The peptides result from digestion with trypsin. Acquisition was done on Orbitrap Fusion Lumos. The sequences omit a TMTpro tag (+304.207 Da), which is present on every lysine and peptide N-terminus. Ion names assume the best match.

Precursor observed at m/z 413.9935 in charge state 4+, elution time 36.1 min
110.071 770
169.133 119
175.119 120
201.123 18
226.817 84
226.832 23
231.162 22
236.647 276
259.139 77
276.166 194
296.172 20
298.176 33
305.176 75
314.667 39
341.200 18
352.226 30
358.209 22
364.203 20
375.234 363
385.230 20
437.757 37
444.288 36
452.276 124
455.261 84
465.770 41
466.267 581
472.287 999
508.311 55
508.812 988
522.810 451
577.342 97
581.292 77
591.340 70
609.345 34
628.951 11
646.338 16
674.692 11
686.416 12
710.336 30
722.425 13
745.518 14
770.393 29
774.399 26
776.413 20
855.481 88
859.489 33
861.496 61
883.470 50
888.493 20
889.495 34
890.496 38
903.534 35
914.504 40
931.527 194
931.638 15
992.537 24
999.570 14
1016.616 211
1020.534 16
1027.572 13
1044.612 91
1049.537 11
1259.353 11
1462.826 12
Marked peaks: [(175.119, "y1 +R"), (276.166, "y2 +T"), (375.234, "y3 +V"), (472.287, "y4 +P"), (236.647, "y4(2+)"), (609.345, "y5 +H"), (305.176, "y5(2+)"), (722.425, "y6 +L"), (231.162, "b1(2+) +R"), (352.226, "b3(2+) +IE"), (437.757, "b5(2+) +NG"), (931.527, "b6 +G"), (466.267, "b6(2+)"), (1044.612, "b7 +L"), (522.810, "b7(2+)"), (591.340, "b8(2+) +H"), (259.139, "y2-NH3"), (358.209, "y3-NH3"), (455.261, "y4-NH3"), (296.172, "y5-H2O(2+)"), (686.416, "b3-NH3"), (914.504, "b6-NH3"), (903.534, "a6"), (1016.616, "a7"), (201.123, "int(VT)"), (298.176, "int(PVT)"), (110.071, "imm H")]
Suggested sequence: RIENGGLHPVTR
Assignment confidence: 0.99
Modified residues: only the fixed ones
Calculated monoisotopic mass: 1651.9443 Da
Share of listed intensity explained: 68%
Bond coverage: 9 of 11
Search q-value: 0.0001
Observed mass: 1651.945 Da